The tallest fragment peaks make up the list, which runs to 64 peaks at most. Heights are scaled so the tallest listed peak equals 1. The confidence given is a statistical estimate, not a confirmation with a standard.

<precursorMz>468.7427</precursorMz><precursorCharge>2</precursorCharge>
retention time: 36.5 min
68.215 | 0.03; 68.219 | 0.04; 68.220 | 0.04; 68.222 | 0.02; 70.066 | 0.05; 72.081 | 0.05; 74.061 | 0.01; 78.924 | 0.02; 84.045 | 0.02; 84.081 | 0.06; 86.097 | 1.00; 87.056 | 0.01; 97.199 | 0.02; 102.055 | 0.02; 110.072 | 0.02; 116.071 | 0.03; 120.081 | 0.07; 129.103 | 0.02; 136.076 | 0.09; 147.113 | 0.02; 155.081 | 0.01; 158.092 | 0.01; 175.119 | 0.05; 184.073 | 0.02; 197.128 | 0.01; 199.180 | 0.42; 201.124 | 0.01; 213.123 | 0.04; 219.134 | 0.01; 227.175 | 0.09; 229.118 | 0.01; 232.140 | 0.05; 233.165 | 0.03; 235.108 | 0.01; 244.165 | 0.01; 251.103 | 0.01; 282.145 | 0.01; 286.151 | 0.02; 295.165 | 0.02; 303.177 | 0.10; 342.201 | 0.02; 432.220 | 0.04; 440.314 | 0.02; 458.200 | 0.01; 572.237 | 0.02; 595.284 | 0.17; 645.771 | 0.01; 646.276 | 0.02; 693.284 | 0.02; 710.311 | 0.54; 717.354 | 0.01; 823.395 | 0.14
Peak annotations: 175.12 = y1 +R; 303.18 = y2 +Q; 432.22 = y3 +E; 595.28 = y4 +Y; 710.31 = y5 +D; 823.40 = y6 +L; 227.18 = b2 +LL; 342.20 = b3 +D; 158.09 = y1-NH3; 286.15 = y2-NH3; 693.28 = y5-NH3; 199.18 = a2; 201.12 = internal LD-CO; 229.12 = internal LD; 84.05 = imm E-H2O; 86.10 = imm L/I; 102.06 = imm E; 136.08 = imm Y
Ranked matches:
* LLDYEQR (0.99)
Modified residues: none
Chemical formula: C41H65N11O14
Backbone bonds with an ion: 6 of 6
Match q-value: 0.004
Measured neutral mass: 935.471 Da

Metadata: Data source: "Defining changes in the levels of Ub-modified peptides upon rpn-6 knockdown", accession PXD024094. Source organism: Caenorhabditis elegans. The sample: material: whole worms; genotype: wild type; time: day 5 of adulthood; extract: diGly (K-ε-GG) peptide enrichment; treatment: vector RNAi (control). Protease used: trypsin. Fragmentation: HCD; instrument: Q Exactive HF.